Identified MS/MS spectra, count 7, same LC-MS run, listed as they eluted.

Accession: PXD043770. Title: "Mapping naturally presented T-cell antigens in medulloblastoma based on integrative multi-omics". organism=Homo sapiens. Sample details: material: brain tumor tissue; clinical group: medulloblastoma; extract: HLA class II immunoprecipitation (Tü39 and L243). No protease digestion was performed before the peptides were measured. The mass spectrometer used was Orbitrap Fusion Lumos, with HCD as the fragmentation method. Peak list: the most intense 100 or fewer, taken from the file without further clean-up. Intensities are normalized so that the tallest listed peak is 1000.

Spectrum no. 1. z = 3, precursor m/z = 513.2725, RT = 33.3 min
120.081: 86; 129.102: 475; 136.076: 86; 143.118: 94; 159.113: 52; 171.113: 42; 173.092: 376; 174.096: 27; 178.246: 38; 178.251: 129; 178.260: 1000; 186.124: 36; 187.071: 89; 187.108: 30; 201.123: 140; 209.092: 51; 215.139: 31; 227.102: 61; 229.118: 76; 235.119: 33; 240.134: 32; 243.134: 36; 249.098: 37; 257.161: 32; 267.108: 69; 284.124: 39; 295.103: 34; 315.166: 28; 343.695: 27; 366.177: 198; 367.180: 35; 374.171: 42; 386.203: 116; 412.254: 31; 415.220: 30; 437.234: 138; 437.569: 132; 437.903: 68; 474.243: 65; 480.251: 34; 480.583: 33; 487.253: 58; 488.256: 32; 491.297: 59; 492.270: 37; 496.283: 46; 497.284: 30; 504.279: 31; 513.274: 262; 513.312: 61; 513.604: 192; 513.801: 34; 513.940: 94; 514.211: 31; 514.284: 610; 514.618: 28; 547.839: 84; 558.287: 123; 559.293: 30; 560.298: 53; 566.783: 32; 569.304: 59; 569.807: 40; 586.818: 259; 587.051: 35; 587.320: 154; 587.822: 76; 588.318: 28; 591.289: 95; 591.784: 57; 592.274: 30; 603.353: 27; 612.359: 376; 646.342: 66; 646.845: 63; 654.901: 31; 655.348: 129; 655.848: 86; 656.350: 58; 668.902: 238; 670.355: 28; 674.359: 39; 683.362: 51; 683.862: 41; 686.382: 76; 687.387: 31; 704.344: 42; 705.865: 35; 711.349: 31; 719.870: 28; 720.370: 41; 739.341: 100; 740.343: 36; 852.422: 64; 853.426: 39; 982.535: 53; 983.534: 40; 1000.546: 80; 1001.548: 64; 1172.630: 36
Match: VEHPEFLKAGKEPG - almost certain
Elemental formula: C70H108N18O21 | Measured neutral mass: 1536.796 Da
Fragment annotation: 173.092 [y2] | 487.253 [y5] | 558.287 [y6] | 686.382 [y7] | 343.695 [y7²⁺] | 1172.630 [y11] | 586.818 [y11²⁺] | 655.348 [y12²⁺] | 437.234 [y12³⁺] | 719.870 [y13²⁺] | 480.251 [y13³⁺] | 229.118 [b2] | 366.177 [b3] | 592.274 [b5] | 739.341 [b6] | 852.422 [b7] | 683.362 [b12²⁺] | 284.124 [y3-H2O] | 646.342 [y12-H2O²⁺] | 711.349 [y13-NH3²⁺] | 674.359 [b12-H2O²⁺] | 201.123 [a2] | 513.274 [precursor³⁺] | 257.161 [int. KAG] | 315.166 [int. GKE] | 374.171 [int. PEF] | 386.203 [int. AGKE] | 120.081 [imm. F] | 174.096 [y2 13C] | 367.180 [b3 13C] | 437.569 [y12³⁺ 13C] | 437.903 [y12³⁺ 13C2] | 480.583 [y13³⁺ 13C] | 488.256 [y5 13C] | 513.604 [precursor³⁺ 13C] | 513.940 [precursor³⁺ 13C2] | 559.293 [y6 13C] | 587.320 [y11²⁺ 13C] | 587.822 [y11²⁺ 13C2] | 588.318 [y11²⁺ 13C3] | 646.845 [y12-H2O²⁺ 13C] | 655.848 [y12²⁺ 13C] | 656.350 [y12²⁺ 13C2] | 683.862 [b12²⁺ 13C] | 687.387 [y7 13C] | 720.370 [y13²⁺ 13C] | 740.343 [b6 13C] | 853.426 [b7 13C]

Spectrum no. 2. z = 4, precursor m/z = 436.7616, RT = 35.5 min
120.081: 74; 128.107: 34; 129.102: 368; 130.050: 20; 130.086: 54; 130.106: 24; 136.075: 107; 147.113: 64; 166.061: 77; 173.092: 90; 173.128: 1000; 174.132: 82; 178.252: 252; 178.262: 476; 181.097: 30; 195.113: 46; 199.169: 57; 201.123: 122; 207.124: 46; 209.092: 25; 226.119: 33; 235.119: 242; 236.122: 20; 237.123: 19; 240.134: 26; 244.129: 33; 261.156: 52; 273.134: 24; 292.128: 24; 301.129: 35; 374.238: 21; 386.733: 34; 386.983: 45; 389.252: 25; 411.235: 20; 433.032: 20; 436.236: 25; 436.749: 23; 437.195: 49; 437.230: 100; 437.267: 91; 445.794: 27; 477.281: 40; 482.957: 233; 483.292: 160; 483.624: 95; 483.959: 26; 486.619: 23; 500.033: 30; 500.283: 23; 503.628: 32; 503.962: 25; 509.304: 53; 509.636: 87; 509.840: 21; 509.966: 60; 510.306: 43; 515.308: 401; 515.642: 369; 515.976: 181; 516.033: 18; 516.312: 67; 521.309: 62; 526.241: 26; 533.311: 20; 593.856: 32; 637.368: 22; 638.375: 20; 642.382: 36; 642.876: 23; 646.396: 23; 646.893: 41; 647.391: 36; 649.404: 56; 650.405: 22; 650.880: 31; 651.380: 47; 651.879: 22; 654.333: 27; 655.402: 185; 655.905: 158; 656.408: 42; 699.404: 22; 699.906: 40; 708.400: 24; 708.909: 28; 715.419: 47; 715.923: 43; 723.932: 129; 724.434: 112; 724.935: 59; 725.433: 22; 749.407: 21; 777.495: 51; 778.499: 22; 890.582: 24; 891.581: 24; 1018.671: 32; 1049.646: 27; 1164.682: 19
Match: SLPHYQKLKKFLNK - almost certain
Elemental formula: C83H134N22O19 | Measured neutral mass: 1743.017 Da
Fragment annotation: 147.113 [y1] | 261.156 [y2] | 374.238 [y3] | 521.309 [y4] | 649.404 [y5] | 777.495 [y6] | 389.252 [y6²⁺] | 890.582 [y7] | 445.794 [y7²⁺] | 1018.671 [y8] | 509.840 [y8²⁺] | 655.402 [y10²⁺] | 723.932 [y11²⁺] | 482.957 [y11³⁺] | 515.308 [y12³⁺] | 386.733 [y12⁴⁺] | 201.123 [b2] | 533.311 [b13³⁺] | 129.102 [y1-H2O] | 130.086 [y1-NH3] | 244.129 [y2-NH3] | 646.893 [y10-NH3²⁺] | 715.419 [y11-NH3²⁺] | 173.128 [a2] | 207.124 [int. PH-CO] | 235.119 [int. PH] | 273.134 [int. HY-CO] | 292.128 [int. YQ] | 301.129 [int. HY] | 526.241 [int. PHYQ] | 654.333 [int. PHYQK] | 120.081 [imm. F] | 136.075 [imm. Y] | 130.106 [y1-H2O 13C] | 174.132 [a2 13C] | 236.122 [int. PH 13C] | 386.983 [y12⁴⁺ 13C] | 483.292 [y11³⁺ 13C] | 483.624 [y11³⁺ 13C2] | 483.959 [y11³⁺ 13C3] | 515.642 [y12³⁺ 13C] | 515.976 [y12³⁺ 13C2] | 516.312 [y12³⁺ 13C3] | 647.391 [y10-NH3²⁺ 13C] | 650.405 [y5 13C] | 655.905 [y10²⁺ 13C] | 656.408 [y10²⁺ 13C2] | 715.923 [y11-NH3²⁺ 13C] | 724.434 [y11²⁺ 13C] | 724.935 [y11²⁺ 13C2] | 725.433 [y11²⁺ 13C3] | 778.499 [y6 13C] | 891.581 [y7 13C]

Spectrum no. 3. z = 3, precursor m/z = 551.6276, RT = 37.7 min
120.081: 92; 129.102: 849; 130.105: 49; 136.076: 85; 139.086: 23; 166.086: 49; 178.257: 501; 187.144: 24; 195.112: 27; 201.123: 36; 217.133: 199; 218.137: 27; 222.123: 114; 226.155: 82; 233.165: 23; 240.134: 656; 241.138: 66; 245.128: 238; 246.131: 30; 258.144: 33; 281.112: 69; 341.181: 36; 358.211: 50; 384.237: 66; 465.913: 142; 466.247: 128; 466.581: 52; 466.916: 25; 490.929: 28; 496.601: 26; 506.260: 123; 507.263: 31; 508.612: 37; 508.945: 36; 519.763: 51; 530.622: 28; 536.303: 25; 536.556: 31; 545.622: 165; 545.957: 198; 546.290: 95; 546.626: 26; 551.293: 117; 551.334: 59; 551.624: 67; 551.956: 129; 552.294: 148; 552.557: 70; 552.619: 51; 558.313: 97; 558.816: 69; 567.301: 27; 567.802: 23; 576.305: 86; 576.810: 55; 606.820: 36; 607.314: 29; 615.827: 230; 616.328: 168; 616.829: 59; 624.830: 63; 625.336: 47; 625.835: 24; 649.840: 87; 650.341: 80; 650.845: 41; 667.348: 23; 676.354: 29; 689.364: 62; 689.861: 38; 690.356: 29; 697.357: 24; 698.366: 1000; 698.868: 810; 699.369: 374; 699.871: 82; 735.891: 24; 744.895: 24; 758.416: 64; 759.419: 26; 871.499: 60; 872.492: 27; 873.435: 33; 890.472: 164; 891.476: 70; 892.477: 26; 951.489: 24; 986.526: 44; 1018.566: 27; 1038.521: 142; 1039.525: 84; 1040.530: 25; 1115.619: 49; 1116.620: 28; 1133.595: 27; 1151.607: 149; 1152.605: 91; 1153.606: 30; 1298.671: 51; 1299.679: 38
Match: EKPFISSRTTPKDF - almost certain
Elemental formula: C75H117N19O23 | Measured neutral mass: 1651.861 Da
Fragment annotation: 166.086 [y1] | 281.112 [y2] | 506.260 [y4] | 607.314 [y5] | 951.489 [y8] | 1038.521 [y9] | 519.763 [y9²⁺] | 1151.607 [y10] | 576.305 [y10²⁺] | 1298.671 [y11] | 649.840 [y11²⁺] | 698.366 [y12²⁺] | 465.913 [y12³⁺] | 508.612 [y13³⁺] | 258.144 [b2] | 1133.595 [y10-H2O] | 567.301 [y10-H2O²⁺] | 689.364 [y12-H2O²⁺] | 240.134 [b2-H2O] | 545.622 [precursor-H2O³⁺] | 551.624 [precursor³⁺] | 201.123 [int. IS] | 217.133 [int. PF-CO] | 226.155 [int. KP] | 245.128 [int. PF] | 341.181 [int. PKD] | 358.211 [int. PFI] | 120.081 [imm. F] | 218.137 [int. PF-CO 13C] | 241.138 [b2-H2O 13C] | 246.131 [int. PF 13C] | 466.247 [y12³⁺ 13C] | 466.581 [y12³⁺ 13C2] | 466.916 [y12³⁺ 13C3] | 507.263 [y4 13C] | 508.945 [y13³⁺ 13C] | 545.957 [precursor-H2O³⁺ 13C] | 546.290 [precursor-H2O³⁺ 13C2] | 546.626 [precursor-H2O³⁺ 13C3] | 551.956 [precursor³⁺ 13C] | 552.294 [precursor³⁺ 13C2] | 567.802 [y10-H2O²⁺ 13C] | 576.810 [y10²⁺ 13C] | 650.341 [y11²⁺ 13C] | 650.845 [y11²⁺ 13C2] | 689.861 [y12-H2O²⁺ 13C] | 698.868 [y12²⁺ 13C] | 699.369 [y12²⁺ 13C2] | 699.871 [y12²⁺ 13C3] | 1039.525 [y9 13C] | 1040.530 [y9 13C2] | 1152.605 [y10 13C] | 1153.606 [y10 13C2] | 1299.679 [y11 13C]

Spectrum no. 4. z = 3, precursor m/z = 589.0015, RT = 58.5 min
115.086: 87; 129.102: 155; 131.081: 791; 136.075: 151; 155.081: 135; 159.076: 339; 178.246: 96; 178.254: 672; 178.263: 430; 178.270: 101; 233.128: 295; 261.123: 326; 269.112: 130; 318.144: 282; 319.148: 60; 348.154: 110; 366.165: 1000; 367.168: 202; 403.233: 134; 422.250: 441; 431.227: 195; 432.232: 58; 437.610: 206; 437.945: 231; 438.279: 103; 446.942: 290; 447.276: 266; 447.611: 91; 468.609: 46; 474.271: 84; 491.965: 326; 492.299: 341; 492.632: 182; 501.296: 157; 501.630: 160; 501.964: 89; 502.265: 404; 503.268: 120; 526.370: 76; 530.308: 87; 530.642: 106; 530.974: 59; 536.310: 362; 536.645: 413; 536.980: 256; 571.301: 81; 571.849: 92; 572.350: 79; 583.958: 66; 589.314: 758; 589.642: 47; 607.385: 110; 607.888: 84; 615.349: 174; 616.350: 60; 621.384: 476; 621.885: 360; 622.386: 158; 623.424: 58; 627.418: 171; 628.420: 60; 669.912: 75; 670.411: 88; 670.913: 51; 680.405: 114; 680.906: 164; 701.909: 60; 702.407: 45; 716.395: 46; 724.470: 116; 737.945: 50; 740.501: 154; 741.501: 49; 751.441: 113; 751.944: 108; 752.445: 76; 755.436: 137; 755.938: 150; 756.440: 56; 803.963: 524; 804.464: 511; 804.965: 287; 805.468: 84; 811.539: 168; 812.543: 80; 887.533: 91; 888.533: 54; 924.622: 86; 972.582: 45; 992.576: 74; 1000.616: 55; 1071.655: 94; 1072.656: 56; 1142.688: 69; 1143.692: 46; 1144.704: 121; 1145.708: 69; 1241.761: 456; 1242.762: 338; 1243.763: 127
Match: SAPGYLAITKKVAVPYS - almost certain
Elemental formula: C83H133N19O23 | Measured neutral mass: 1763.983 Da
Fragment annotation: 269.112 [y2] | 366.165 [y3] | 992.576 [y9] | 755.436 [y14²⁺] | 803.963 [y15²⁺] | 536.310 [y15³⁺] | 159.076 [b2] | 348.154 [y3-H2O] | 131.081 [a2] | 318.144 [int. PGY] | 431.227 [int. PGYL] | 502.265 [int. PGYLA] | 615.349 [int. PGYLAI] | 136.075 [imm. Y] | 319.148 [int. PGY 13C] | 367.168 [y3 13C] | 432.232 [int. PGYL 13C] | 503.268 [int. PGYLA 13C] | 536.645 [y15³⁺ 13C] | 536.980 [y15³⁺ 13C2] | 616.350 [int. PGYLAI 13C] | 755.938 [y14²⁺ 13C] | 756.440 [y14²⁺ 13C2] | 804.464 [y15²⁺ 13C] | 804.965 [y15²⁺ 13C2] | 805.468 [y15²⁺ 13C3]

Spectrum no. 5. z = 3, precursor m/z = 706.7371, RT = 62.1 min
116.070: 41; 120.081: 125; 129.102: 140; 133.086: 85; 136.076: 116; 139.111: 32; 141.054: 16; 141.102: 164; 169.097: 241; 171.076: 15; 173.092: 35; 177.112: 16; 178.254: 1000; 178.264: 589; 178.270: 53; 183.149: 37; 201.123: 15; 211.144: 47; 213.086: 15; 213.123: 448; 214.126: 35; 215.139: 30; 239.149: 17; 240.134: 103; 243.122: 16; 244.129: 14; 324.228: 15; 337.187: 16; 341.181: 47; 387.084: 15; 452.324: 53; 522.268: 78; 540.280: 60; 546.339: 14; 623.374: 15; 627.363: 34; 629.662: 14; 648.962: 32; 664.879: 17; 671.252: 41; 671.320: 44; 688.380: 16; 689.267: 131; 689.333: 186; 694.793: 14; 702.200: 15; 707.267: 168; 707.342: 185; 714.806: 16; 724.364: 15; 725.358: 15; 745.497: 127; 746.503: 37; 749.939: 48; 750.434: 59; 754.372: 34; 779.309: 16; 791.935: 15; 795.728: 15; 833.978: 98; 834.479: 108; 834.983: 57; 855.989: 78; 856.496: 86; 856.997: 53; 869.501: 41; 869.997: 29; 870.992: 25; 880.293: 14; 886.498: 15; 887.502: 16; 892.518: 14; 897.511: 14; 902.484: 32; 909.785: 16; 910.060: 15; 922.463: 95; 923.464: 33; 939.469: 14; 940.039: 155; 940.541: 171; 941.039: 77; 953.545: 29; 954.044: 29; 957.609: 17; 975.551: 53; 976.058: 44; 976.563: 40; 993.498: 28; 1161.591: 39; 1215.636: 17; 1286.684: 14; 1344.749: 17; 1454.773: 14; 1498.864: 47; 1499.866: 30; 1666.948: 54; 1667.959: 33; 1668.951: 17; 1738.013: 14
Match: APAPAPEERIEPPVKPLLPP - almost certain
Elemental formula: C99H160N24O27 | Measured neutral mass: 2117.189 Da
Fragment annotation: 116.070 [y1] | 213.123 [y2] | 957.609 [y9] | 855.989 [y15²⁺] | 940.039 [y17²⁺] | 975.551 [y18²⁺] | 169.097 [b2] | 240.134 [b3] | 337.187 [b4] | 1161.591 [b11] | 1454.773 [b14] | 791.935 [b15²⁺] | 953.545 [b18²⁺] | 141.102 [a2] | 324.228 [int. PLL] | 452.324 [int. KPLL] | 754.372 [int. PEERIE] | 214.126 [y2 13C] | 856.496 [y15²⁺ 13C] | 856.997 [y15²⁺ 13C2] | 940.541 [y17²⁺ 13C] | 941.039 [y17²⁺ 13C2] | 954.044 [b18²⁺ 13C] | 976.058 [y18²⁺ 13C] | 976.563 [y18²⁺ 13C2]

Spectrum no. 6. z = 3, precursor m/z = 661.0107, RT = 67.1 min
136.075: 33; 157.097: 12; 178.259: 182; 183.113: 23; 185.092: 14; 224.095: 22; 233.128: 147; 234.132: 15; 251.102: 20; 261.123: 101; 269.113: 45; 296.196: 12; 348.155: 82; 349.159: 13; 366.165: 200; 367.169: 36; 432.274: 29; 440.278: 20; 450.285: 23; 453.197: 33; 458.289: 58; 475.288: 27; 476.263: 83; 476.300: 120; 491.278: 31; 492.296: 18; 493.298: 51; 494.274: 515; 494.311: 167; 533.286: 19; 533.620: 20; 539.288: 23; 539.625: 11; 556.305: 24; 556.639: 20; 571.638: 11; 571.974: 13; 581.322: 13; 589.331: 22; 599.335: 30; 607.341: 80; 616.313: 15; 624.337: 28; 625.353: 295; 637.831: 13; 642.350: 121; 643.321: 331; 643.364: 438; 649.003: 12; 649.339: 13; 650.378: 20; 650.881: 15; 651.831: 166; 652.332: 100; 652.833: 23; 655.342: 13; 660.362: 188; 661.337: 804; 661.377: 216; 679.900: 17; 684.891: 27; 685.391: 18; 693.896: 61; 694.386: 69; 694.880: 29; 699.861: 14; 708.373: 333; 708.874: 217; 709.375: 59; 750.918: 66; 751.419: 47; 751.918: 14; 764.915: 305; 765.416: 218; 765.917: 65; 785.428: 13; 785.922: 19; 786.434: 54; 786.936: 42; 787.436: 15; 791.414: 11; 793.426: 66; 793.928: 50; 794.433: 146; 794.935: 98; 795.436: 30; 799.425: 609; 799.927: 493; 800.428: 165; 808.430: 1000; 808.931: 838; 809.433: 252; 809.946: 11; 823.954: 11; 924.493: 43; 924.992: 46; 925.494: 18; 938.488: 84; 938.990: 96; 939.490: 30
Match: NDSGPRRYTIAALLSPYS - highly likely
Elemental formula: C87H137N25O28 | Measured neutral mass: 1980.010 Da
Fragment annotation: 269.113 [y2] | 366.165 [y3] | 453.197 [y4] | 616.313 [b11²⁺] | 651.831 [b12²⁺] | 708.373 [b13²⁺] | 764.915 [b14²⁺] | 808.430 [b15²⁺] | 938.488 [b17²⁺] | 251.102 [y2-H2O] | 348.155 [y3-H2O] | 823.954 [y15-H2O²⁺] | 643.321 [b12-NH3²⁺] | 699.861 [b13-NH3²⁺] | 799.425 [b15-H2O²⁺] | 157.097 [int. SP-CO] | 185.092 [int. SP] | 233.128 [int. PY-CO] | 261.123 [int. PY] | 136.075 [imm. Y] | 234.132 [int. PY-CO 13C] | 349.159 [y3-H2O 13C] | 367.169 [y3 13C] | 652.332 [b12²⁺ 13C] | 652.833 [b12²⁺ 13C2] | 708.874 [b13²⁺ 13C] | 709.375 [b13²⁺ 13C2] | 765.416 [b14²⁺ 13C] | 765.917 [b14²⁺ 13C2] | 799.927 [b15-H2O²⁺ 13C] | 800.428 [b15-H2O²⁺ 13C2] | 808.931 [b15²⁺ 13C] | 809.433 [b15²⁺ 13C2] | 938.990 [b17²⁺ 13C] | 939.490 [b17²⁺ 13C2]

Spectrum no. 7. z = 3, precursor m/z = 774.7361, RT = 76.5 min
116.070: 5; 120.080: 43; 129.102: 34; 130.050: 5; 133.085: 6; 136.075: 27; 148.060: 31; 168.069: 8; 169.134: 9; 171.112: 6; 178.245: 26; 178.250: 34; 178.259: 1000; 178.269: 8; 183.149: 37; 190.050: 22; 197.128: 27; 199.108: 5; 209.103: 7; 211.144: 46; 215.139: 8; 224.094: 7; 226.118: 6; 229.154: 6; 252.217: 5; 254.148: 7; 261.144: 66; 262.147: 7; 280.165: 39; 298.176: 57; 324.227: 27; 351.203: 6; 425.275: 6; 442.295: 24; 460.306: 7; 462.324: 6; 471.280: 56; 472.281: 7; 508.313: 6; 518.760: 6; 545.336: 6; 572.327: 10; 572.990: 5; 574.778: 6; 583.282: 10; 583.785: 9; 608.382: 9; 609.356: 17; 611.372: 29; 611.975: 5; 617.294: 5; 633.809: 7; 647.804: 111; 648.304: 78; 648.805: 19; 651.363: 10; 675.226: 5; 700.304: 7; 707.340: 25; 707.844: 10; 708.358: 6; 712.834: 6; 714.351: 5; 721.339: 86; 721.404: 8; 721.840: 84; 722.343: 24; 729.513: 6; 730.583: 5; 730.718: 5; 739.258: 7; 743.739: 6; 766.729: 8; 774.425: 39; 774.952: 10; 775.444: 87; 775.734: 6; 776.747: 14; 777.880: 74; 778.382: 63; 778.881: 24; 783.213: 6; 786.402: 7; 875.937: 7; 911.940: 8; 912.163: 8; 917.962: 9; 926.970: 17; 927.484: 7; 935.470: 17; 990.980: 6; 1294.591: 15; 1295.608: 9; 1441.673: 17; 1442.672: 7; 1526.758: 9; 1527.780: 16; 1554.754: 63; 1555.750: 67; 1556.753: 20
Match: AHGERAELATEEFLPVTPILE - highly likely
Elemental formula: C104H164N26O34 | Measured neutral mass: 2321.186 Da
Fragment annotation: 148.060 [y1] | 261.144 [y2] | 471.280 [y4] | 572.327 [y5] | 209.103 [b2] | 935.470 [b9] | 518.760 [b10²⁺] | 583.282 [b11²⁺] | 1294.591 [b12] | 647.804 [b12²⁺] | 1441.673 [b13] | 721.339 [b13²⁺] | 1554.754 [b14] | 777.880 [b14²⁺] | 875.937 [b16²⁺] | 130.050 [y1-H2O] | 1526.758 [a14] | 280.165 [int. PVT-H2O] | 298.176 [int. PVT] | 324.227 [int. PIL] | 425.275 [int. TPIL] | 508.313 [int. PVTPI] | 120.080 [imm. F] | 262.147 [y2 13C] | 472.281 [y4 13C] | 583.785 [b11²⁺ 13C] | 648.304 [b12²⁺ 13C] | 648.805 [b12²⁺ 13C2] | 721.840 [b13²⁺ 13C] | 722.343 [b13²⁺ 13C2] | 778.382 [b14²⁺ 13C] | 778.881 [b14²⁺ 13C2] | 1442.672 [b13 13C] | 1555.750 [b14 13C] | 1556.753 [b14 13C2]